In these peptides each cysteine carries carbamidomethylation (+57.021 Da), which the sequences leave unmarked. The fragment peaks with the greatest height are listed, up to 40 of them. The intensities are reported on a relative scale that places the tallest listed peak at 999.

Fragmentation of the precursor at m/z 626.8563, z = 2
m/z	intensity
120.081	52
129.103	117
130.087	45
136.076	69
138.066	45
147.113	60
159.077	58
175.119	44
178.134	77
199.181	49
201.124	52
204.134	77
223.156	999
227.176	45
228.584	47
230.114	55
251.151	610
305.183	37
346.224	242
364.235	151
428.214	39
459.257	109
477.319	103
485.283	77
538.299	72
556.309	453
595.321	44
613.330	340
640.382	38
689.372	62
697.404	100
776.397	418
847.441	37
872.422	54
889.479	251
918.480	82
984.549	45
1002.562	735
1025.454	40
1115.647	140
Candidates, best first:
1) HILLYGPPGTGK, more likely than not, 70%
2) HLLLYGPPGTGK, less likely, 30%
Leucine and isoleucine cannot be told apart here.
Measured neutral mass: 1251.698 Da
Marked peaks (top candidate):
129.103  y1-18
130.087  y1-17
136.076  Y immonium
147.113  y1
159.077  internal GT
199.181  internal IL-28
204.134  y2
223.156  a2
227.176  internal IL
251.151  b2
305.183  y3
346.224  b3-18
364.235  b3
459.257  y5
477.319  b4
538.299  y6-18
556.309  y6
595.321  y7-18
613.330  y7
640.382  b5
697.404  b6
776.397  y8
889.479  y9
984.549  y10-18
1002.562  y10
1115.647  y11

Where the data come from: Species of origin: Homo sapiens. Experimental condition: material: stress granule immunoprecipitate; genotype: FUS wild type; treatment: anti-GFP pull-down (GFP-G3BP1); stress: sodium arsenite 0.5 mM. Digest: trypsin. MS instrument: Orbitrap Exploris 480 | fragmentation: HCD.